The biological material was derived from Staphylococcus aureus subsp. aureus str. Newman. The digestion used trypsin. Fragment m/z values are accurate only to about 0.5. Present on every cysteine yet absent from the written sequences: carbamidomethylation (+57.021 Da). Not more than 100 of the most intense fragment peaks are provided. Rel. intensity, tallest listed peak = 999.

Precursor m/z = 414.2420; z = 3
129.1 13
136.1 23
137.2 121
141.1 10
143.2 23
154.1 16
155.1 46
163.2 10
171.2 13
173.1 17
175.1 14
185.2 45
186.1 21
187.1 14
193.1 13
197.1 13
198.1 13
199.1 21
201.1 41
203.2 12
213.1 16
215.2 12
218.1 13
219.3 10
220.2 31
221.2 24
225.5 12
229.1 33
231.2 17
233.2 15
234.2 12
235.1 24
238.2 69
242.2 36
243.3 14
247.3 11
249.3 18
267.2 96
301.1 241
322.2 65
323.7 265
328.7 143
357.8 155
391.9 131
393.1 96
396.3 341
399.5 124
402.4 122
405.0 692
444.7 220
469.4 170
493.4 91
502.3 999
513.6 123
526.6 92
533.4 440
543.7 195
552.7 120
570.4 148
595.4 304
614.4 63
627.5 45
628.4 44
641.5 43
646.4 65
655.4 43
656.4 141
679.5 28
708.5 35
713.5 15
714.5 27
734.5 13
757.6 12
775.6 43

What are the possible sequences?
TK(+8)DIEIPR(+10)DK(+8) - 0.99

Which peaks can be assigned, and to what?
y8++ = 502.3, y4 = 533.4, b5 = 595.4, y5++ = 323.7, y7++ = 444.7, b9++ = 543.7, y9++ = 570.4, y1-H2O = 137.2, y4++ = 267.2, y8-H2O++ = 493.4, b2 = 238.2, y5 = 646.4, y1 = 155.1, y6 = 775.6, b6 = 708.5, b2-H2O = 220.2

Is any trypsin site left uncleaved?
Zero missed sites.

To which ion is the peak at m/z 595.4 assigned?
The ion b5 gives the peak at m/z 595.4; it corresponds to the first 5 residues (TKDIE), charge 1+.